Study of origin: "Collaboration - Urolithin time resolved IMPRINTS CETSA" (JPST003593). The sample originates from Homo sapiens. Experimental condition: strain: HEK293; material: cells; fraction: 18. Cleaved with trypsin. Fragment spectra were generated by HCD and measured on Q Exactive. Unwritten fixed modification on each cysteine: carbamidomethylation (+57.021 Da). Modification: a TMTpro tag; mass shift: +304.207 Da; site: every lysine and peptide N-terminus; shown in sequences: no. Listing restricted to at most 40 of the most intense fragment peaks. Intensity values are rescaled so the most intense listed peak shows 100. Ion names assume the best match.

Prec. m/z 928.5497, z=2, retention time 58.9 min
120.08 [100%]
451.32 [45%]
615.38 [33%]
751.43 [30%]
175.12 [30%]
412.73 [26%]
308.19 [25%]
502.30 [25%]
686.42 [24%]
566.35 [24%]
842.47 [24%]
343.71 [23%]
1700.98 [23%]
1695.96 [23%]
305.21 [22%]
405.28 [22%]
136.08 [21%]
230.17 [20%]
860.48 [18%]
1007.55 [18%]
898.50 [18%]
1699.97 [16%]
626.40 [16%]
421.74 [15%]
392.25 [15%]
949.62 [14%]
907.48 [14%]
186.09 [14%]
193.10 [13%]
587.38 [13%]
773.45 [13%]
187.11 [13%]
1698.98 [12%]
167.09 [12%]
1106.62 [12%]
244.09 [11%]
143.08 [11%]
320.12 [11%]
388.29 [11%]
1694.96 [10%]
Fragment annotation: 175.12 (y1) | 626.40 (y5) | 949.62 (y8) | 392.25 (b1) | 907.48 (b7) | 305.21 (tag ion)
Match: SAQGTSAPLLPLLQR (probable)
PTMs: only the fixed ones | Formula: C76[13C]7H143N21[15N]2O24 | Theoretical neutral mass: 1855.0852 Da | Error: -0.2 ppm | Backbone bonds with an ion: 4 of 14 | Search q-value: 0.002 | From protein: E3 ubiquitin-protein ligase HERC2 (HERC2, O95714) | Location: 329-343